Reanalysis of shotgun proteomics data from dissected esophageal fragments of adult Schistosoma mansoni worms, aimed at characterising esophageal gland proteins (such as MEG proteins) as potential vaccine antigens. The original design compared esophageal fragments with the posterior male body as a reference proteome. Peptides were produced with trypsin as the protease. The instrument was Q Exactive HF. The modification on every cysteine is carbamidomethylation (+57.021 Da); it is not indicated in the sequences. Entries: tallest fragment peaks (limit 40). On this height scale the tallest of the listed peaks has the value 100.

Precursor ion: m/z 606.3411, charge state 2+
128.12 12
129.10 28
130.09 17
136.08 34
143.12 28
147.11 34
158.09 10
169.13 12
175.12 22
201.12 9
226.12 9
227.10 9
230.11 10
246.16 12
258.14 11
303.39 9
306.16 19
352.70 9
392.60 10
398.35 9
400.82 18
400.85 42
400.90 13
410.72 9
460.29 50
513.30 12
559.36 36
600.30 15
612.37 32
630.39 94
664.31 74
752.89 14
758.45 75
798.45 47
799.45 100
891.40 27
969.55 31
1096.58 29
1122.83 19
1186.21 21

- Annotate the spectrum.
  175.12  y1 +R
246.16  y2 +A
460.29  y4 +TI
559.36  y5 +V
630.39  y6 +A
758.45  y7 +Q
158.09  y1-NH3
969.55  y9-H2O

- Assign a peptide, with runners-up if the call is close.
  (-17.03)-QLTQQAVTIAR
Assignment confidence: confident

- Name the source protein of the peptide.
  Clu domain-containing protein (A0A5K4FAK0), residues 1228 to 1238.

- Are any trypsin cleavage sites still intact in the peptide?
  Missed cleavages: none.